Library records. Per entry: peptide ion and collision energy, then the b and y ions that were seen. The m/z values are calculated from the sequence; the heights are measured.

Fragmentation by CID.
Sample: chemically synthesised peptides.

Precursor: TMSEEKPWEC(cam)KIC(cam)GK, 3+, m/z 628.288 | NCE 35
182.586  1 "y3(2+)"
204.134  1 "y2"
233.095  3 "b2"
239.128  1 "y4(2+)"
303.176  1 "y5(2+)"
320.127  1 "b3"
364.165  1 "y3"
383.191  3 "y6(2+)"
402.184  1 "b7(2+)"
447.712  1 "y7(2+)"
449.170  1 "b4"
477.249  2 "y4"
495.223  1 "b8(2+)"
540.752  1 "y8(2+)"
578.213  1 "b5"
589.278  4 "y9(2+)"
605.344  1 "y5"
639.760  1 "b10(2+)"
653.326  5 "y10(2+)"
703.808  1 "b11(2+)"
706.308  1 "b6"
717.847  7 "y11(2+)"
760.350  1 "b12(2+)"
765.375  2 "y6"
782.368  7 "y12(2+)"
803.360  1 "b7"
825.884  100 "y13(2+)"
840.365  1 "b13(2+)"
868.876  1 "b14(2+)"
891.405  2 "y14(2+)"
894.417  1 "y7"
989.440  1 "b8"
1080.496  1 "y8"
1118.482  1 "b9"
1177.549  2 "y9"
1278.513  1 "b10"
1305.644  1 "y10"
1406.608  1 "b11"

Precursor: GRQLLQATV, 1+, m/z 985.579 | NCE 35
290.171  2 "y3"
342.188  20 "b3"
418.230  7 "y4"
455.272  21 "b4"
531.314  7 "y5"
568.357  45 "b5"
644.398  6 "y6"
696.415  78 "b6"
767.452  72 "b7"
772.456  9 "y7"
868.500  100 "b8"
928.557  16 "y8"

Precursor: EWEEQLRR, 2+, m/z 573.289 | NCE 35
175.119  14 "y1"
286.685  10 "y4(2+)"
316.129  4 "b2"
331.220  2 "y2"
351.206  29 "y5(2+)"
415.728  3 "y6(2+)"
444.304  4 "y3"
445.172  3 "b3"
486.233  1 "b7(2+)"
508.767  100 "y7(2+)"
701.405  3 "y5"
702.273  3 "b5"
815.357  2 "b6"
830.448  2 "y6"
971.458  25 "b7"
1016.527  1 "y7"

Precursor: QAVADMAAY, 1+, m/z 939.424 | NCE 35
299.171  1 "b3"
324.155  1 "y3"
370.208  3 "b4"
455.196  1 "y4"
485.235  4 "b5"
570.223  2 "y5"
616.276  12 "b6"
641.260  6 "y6"
687.313  32 "b7"
740.328  25 "y7"
758.350  100 "b8"
811.365  1 "y8"